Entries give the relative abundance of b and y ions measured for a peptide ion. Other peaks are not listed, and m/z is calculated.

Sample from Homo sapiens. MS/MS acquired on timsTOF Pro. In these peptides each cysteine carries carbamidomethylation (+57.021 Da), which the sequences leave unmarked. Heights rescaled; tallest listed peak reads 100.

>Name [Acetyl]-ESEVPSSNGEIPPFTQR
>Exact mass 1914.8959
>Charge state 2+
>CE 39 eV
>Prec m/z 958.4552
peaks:
259.092 : 100% = b2
487.203 : 91% = b4
745.399 : 49% = y6
872.363 : 72% = b8
929.385 : 38% = b9
1058.427 : 42% = b10
1171.511 : 63% = b11

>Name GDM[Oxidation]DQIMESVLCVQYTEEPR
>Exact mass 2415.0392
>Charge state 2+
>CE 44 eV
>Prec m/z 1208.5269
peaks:
401.214 : 90% = y3
530.257 : 46% = y4
563.177 : 45% = b5
631.305 : 29% = y5
676.261 : 69% = b6
794.368 : 100% = y6
922.427 : 33% = y7
936.344 : 19% = b8
1021.495 : 54% = y8
1023.376 : 43% = b9
1181.526 : 53% = y9

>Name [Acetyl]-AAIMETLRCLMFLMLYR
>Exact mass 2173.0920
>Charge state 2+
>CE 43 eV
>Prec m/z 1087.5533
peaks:
338.182 : 13% = y2
451.266 : 19% = y3
582.307 : 12% = y4
695.391 : 6% = y5
928.492 : 12% = b8
1086.584 : 14% = y8
1088.523 : 100% = b9

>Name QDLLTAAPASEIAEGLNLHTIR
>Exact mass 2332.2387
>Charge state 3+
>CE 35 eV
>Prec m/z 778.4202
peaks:
244.093 : 53% = b2
288.203 : 26% = y2
357.177 : 81% = b3
389.251 : 34% = y3
433.764 : 37% = y7++
462.275 : 45% = y8++
470.261 : 39% = b4
526.310 : 31% = y4
562.315 : 24% = y10++
571.309 : 18% = b5
618.857 : 32% = y11++
639.394 : 11% = y5
642.346 : 21% = b6
683.378 : 20% = y12++
713.383 : 15% = b7
726.894 : 33% = y13++
753.437 : 23% = y6
810.939 : 72% = y15++
846.457 : 32% = y16++
866.521 : 27% = y7
881.976 : 67% = y17++
923.542 : 7% = y8
932.500 : 100% = y18++
989.042 : 22% = y19++
1045.584 : 24% = y20++
1052.585 : 31% = y9
1097.547 : 30% = b11
1103.097 : 21% = y21++
1123.622 : 10% = y10
1236.706 : 23% = y11

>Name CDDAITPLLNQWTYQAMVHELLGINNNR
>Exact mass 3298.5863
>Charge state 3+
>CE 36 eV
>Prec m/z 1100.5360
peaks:
391.092 : 80% = b3
462.129 : 88% = b4
575.213 : 100% = b5
590.315 : 77% = y10++
676.261 : 51% = b6
1179.623 : 36% = y10

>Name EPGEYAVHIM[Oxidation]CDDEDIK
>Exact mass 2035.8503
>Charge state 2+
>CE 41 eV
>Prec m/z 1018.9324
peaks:
260.197 : 76% = y2
413.167 : 100% = b4
576.230 : 39% = b5
619.293 : 16% = y5
746.336 : 22% = b7
894.351 : 62% = y7
996.479 : 34% = b9
1041.386 : 46% = y8
1291.529 : 6% = y10

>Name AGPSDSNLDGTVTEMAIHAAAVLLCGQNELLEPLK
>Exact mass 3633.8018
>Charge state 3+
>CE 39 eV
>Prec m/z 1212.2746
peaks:
486.292 : 33% = y4
712.460 : 37% = y6
857.364 : 100% = b9
1111.542 : 34% = b23++
1140.626 : 50% = y10
1546.669 : 18% = b16

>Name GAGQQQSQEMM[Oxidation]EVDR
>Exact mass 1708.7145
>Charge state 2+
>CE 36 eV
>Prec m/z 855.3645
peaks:
314.146 : 89% = b4
389.214 : 65% = y3
442.204 : 50% = b5
570.263 : 71% = b6
657.295 : 83% = b7
665.292 : 26% = y5
796.333 : 53% = y6
914.396 : 99% = b9
925.375 : 51% = y7
1053.434 : 19% = y8
1140.466 : 53% = y9
1268.525 : 39% = y10
1396.583 : 100% = y11
1535.610 : 8% = b14

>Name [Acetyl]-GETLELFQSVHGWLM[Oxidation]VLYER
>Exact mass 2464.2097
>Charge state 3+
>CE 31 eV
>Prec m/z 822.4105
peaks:
443.214 : 41% = b4
470.252 : 6% = y7++
572.256 : 66% = b5
642.317 : 34% = b11++
685.340 : 52% = b6
753.382 : 75% = y12++
817.411 : 59% = y13++
820.409 : 41% = b14++
832.409 : 50% = b7
890.946 : 100% = y14++
1047.499 : 26% = b9

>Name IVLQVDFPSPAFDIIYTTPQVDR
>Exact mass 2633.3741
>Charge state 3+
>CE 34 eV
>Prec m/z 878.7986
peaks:
454.302 : 59% = b4
546.788 : 89% = y9++
553.371 : 86% = b5
614.326 : 93% = y5
715.373 : 100% = y6
734.378 : 87% = y12++
815.466 : 54% = b7
816.421 : 80% = y7
818.422 : 91% = y14++
910.465 : 88% = y16++
979.484 : 69% = y8
999.551 : 11% = b9

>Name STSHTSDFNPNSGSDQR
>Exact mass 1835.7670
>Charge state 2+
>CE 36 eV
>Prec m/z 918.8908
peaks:
303.178 : 100% = y2
413.178 : 67% = b4
505.237 : 69% = y4
649.290 : 65% = y6
716.285 : 73% = b7
860.386 : 70% = y8
977.396 : 88% = b9

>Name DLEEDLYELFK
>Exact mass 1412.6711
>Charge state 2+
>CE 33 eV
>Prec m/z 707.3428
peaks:
229.118 : 61% = b2
294.181 : 66% = y2
358.161 : 66% = b3
407.265 : 80% = y3
487.203 : 44% = b4
536.308 : 67% = y4
602.230 : 91% = b5
699.371 : 100% = y5
715.314 : 42% = b6
812.455 : 81% = y6
878.378 : 66% = b7
927.482 : 78% = y7
1007.420 : 38% = b8
1056.525 : 76% = y8
1120.505 : 50% = b9
1185.567 : 50% = y9